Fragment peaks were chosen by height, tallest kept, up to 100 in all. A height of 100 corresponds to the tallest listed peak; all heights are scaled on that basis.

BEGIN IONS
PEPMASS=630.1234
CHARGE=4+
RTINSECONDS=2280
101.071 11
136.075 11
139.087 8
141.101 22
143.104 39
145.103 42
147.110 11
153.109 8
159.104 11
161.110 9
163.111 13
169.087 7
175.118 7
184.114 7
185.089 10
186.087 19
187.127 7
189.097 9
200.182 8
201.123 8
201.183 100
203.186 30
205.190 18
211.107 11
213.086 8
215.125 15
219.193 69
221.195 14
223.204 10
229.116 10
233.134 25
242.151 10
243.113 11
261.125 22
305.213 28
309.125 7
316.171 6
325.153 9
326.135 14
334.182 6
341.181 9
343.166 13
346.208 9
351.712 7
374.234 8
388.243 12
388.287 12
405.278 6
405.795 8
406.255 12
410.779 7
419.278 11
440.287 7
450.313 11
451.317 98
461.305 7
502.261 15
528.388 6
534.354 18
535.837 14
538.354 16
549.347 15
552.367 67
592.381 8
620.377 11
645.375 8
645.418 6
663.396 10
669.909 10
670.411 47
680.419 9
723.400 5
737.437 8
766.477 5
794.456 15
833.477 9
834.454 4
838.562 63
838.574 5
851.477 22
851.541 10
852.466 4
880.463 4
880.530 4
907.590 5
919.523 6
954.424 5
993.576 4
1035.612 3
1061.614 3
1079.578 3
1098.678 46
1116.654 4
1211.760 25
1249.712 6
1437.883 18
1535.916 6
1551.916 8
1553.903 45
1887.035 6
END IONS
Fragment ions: 451.317: y1 | 552.367: y2 | 680.419: y3 | 737.437: y4 | 794.456: y5 | 851.477: y6 | 1079.578: y8 | 406.255: b1 | 838.562: b2 | 1098.678: b4 | 1211.760: b5 | 670.411: b6++ | 1553.903: b8 | 919.523: b12++ | 534.354: y2-H2O | 663.396: y3-NH3 | 833.477: y6-H2O | 834.454: y6-NH3 | 410.779: b2-H2O++ | 1535.916: b8-H2O | 502.261: PYIQ internal | 101.071: immonium Q | 136.075: immonium Y
Peptide: (+304.21)-TK(+304.21)PYIQVDIGGGQTK(+304.21)
Match confidence: 99%
Chemical formula: C92[13C]21H189N28[15N]3O32; Share of listed intensity explained: 36%; Protein's organism: Homo sapiens; Stretches of unproven order: P3-Y4

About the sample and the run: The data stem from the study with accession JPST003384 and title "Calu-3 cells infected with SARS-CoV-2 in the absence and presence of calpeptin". The biological material was derived from Homo sapiens. Sample details: strain: Calu-3; material: cells. Digestion protease: trypsin. Data were collected on TripleTOF 5600.